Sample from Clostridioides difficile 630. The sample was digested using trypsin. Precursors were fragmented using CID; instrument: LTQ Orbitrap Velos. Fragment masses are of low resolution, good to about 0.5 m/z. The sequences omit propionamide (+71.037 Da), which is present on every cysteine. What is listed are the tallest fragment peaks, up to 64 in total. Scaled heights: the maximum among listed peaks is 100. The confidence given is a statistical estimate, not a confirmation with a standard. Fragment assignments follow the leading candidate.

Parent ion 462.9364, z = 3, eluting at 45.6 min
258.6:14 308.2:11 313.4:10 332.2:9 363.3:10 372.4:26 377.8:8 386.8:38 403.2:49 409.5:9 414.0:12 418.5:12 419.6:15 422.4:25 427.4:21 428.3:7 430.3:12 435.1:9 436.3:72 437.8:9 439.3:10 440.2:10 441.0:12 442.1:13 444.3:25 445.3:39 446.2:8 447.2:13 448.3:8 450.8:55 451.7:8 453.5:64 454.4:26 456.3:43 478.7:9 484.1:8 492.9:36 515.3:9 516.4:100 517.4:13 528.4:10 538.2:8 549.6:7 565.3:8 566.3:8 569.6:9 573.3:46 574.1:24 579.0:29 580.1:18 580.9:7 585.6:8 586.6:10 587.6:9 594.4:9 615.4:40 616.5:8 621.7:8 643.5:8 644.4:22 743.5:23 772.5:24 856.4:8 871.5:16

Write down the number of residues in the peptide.
Residues: 13.

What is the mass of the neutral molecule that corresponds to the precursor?
With 1.00728 as the proton mass, (m/z − 1.00728) × 3 = 1385.787 Da.

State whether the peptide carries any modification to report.
No.

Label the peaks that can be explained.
[(332.2, "y_3 +NAK"), (403.2, "y_4 +A"), (516.4, "y_5 +L"), (615.4, "y_6 +V"), (308.2, "y_6²⁺"), (743.5, "y_7 +Q"), (372.4, "y_7²⁺"), (594.4, "y_11²⁺"), (644.4, "b_6"), (772.5, "b_7 +Q"), (386.8, "b_7²⁺"), (871.5, "b_8 +V"), (436.3, "b_8²⁺"), (492.9, "b_9²⁺ +L"), (528.4, "b_10²⁺ +A"), (484.1, "b_9-H2O²⁺"), (517.4, "y_5+i"), (616.5, "y_6+i")]

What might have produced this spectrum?
- KALTTEQVLANAK, high, 99%

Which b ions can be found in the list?
b6, b7, b8, b9 and b10.

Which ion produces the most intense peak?
That's y_5 at m/z 516.4, in other words the last 5 residues (LANAK), charge 1+.

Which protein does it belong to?
Tyrosine--tRNA ligase (tyrS, Q18C40), residues 94 to 106.